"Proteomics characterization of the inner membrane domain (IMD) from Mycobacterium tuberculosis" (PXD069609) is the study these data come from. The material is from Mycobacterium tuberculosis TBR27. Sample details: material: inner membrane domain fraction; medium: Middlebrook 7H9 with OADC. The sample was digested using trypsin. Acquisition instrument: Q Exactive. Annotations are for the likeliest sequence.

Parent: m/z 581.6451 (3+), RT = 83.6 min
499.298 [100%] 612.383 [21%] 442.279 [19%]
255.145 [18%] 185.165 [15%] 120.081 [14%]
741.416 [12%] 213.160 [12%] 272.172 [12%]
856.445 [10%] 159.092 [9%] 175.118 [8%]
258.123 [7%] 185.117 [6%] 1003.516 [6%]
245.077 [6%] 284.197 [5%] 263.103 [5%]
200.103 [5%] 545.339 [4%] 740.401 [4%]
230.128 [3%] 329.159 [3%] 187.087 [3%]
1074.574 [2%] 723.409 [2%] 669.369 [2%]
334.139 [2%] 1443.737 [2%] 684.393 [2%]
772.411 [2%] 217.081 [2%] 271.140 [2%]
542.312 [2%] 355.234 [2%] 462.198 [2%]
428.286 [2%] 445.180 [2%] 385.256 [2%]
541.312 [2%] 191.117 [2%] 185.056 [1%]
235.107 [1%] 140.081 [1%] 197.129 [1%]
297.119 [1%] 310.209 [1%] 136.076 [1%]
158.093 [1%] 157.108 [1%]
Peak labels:
y1: 175.118
y2: 272.172
y3: 385.256
y4: 442.279
y5: 499.298
y6: 612.383
y7: 741.416
y8: 856.445
y9: 1003.516
y10: 1074.574
b2: 213.160
b3: 284.197
b5: 541.312
b6: 669.369
b7: 740.401
y1-H2O: 157.108
y1-NH3: 158.093
y2-NH3: 255.145
a2: 185.165
internal AQ: 200.103
internal DE-CO: 217.081
internal AW-CO: 230.128
internal FD-CO: 235.107
internal DE: 245.077
internal AW: 258.123
internal FD: 263.103
internal AQA: 271.140
internal AWA: 329.159
internal AFD: 334.139
internal QAFD: 462.198
immonium F: 120.081
immonium W: 159.092
Assignment: LVAWAQAFDELGGLPR
ID confidence: 0.99
Could also be: none close
Modified residues: none
Molecular formula: C81H123N21O22
Calculated monoisotopic mass: 1741.9152 Da
Intensity explained: 90%
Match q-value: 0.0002
From protein: Putative envelope-preserving system protein Rv2743c (Rv2743c, I6YA50)
Protein's organism: Mycobacterium tuberculosis
Precursor neutral mass: 1741.913 Da